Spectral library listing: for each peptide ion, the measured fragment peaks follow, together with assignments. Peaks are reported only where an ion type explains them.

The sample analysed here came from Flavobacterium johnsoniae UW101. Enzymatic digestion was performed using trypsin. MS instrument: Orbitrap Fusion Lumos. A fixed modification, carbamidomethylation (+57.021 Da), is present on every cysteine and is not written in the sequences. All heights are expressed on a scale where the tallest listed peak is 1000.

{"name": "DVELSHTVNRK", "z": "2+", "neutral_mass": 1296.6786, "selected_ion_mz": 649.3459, "mz": [129.101, 187.107, 201.122, 215.102, 229.118, 344.144, 368.712, 377.718, 412.228, 412.723, 417.255, 421.234, 457.228, 468.770, 477.776, 516.323, 533.292, 542.297, 544.260, 576.292, 591.832, 617.370, 640.339, 663.310, 754.429, 782.365, 823.447, 841.461, 954.544, 1083.586], "intensity": [124, 831, 48, 686, 49, 791, 148, 130, 102, 41, 128, 164, 96, 51, 255, 232, 243, 353, 54, 117, 205, 528, 343, 54, 597, 83, 71, 1000, 443, 281], "ann": ["y1-H2O", "a2", "int LS", "b2", "int VE", "b3", "y6-H2O++", "y6++", "y7-H2O++", "y7-NH3++", "y3", "y7++", "b4", "y8-H2O++", "y8++", "y4", "y9-H2O++", "y9++", "b5", "b10++", "y10++", "y5", "precursor-H2O++", "b6-H2O", "y6", "b7", "y7-H2O", "y7", "y8", "y9"]}
Confidence: confident, 99%

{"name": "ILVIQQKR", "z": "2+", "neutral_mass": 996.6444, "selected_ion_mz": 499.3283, "mz": [101.070, 158.092, 175.118, 185.164, 199.180, 213.159, 227.174, 242.149, 303.214, 326.242, 336.710, 377.726, 386.245, 431.271, 442.786, 542.305, 559.329, 655.389, 672.413, 754.454, 771.480, 884.564], "intensity": [45, 34, 247, 165, 670, 57, 567, 33, 33, 101, 175, 46, 249, 129, 213, 53, 431, 40, 693, 43, 1000, 184], "ann": ["imm Q", "y1-NH3", "y1", "int LV-CO", "a2", "int LV", "b2", "int IQ", "y2", "b3", "y5++", "y6-NH3++", "y6++", "y3", "y7++", "y4-NH3", "y4", "y5-NH3", "y5", "y6-NH3", "y6", "y7"]}
Confidence: confident, 99%